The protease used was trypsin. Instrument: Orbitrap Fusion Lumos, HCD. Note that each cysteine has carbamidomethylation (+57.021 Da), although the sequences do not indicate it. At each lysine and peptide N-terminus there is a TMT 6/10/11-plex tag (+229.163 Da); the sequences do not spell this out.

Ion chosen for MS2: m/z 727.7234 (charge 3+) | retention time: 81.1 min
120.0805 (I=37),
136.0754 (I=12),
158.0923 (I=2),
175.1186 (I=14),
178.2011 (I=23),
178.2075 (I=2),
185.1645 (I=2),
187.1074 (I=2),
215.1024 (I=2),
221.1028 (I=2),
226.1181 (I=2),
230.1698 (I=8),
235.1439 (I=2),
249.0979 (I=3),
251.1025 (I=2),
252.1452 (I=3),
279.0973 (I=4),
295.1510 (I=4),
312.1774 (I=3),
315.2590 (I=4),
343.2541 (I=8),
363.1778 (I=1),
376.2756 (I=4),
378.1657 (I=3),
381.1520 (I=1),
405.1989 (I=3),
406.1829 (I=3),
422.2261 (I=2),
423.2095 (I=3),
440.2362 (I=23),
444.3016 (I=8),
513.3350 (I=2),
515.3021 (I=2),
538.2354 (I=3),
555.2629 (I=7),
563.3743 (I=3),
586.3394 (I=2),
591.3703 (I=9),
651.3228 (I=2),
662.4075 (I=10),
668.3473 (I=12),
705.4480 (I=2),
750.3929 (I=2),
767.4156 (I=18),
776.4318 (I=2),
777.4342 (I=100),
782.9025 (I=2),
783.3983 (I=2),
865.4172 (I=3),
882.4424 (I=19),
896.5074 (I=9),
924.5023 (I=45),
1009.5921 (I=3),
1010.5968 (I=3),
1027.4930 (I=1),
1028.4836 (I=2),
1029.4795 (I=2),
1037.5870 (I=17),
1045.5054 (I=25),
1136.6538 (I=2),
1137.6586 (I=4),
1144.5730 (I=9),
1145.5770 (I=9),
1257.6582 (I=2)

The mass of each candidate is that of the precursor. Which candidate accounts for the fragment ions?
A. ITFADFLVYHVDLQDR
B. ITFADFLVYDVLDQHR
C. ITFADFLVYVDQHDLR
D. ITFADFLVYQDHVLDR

The answer is ITFADFLVYDVLDQHR, option B.

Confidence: 99%
Ions assigned:
imm F	120.0805
imm Y	136.0754
y1-NH3	158.0923
y1	175.1186
internal-DV-CO	187.1074
internal-DV	215.1024
intact tag	230.1698
internal-YD-CO	251.1025
internal-YD	279.0973
y2-NH3	295.1510
y2	312.1774
a1	315.2590
b1	343.2541
internal-VYD	378.1657
internal-DQH	381.1520
y3-H2O	422.2261
y3-NH3	423.2095
y3	440.2362
b2	444.3016
y4-NH3	538.2354
y4	555.2629
a3	563.3743
b3	591.3703
y5-NH3	651.3228
b4	662.4075
y5	668.3473
y6-NH3	750.3929
y6	767.4156
b5	777.4342
y7-NH3	865.4172
y7	882.4424
a6	896.5074
b6	924.5023
a7	1009.5921
a7 M+1	1010.5968
y8-H2O	1027.4930
y8-NH3	1028.4836
y8-NH3 M+1	1029.4795
b7	1037.5870
y8	1045.5054
b8	1136.6538
y9	1144.5730
y9 M+1	1145.5770
y10	1257.6582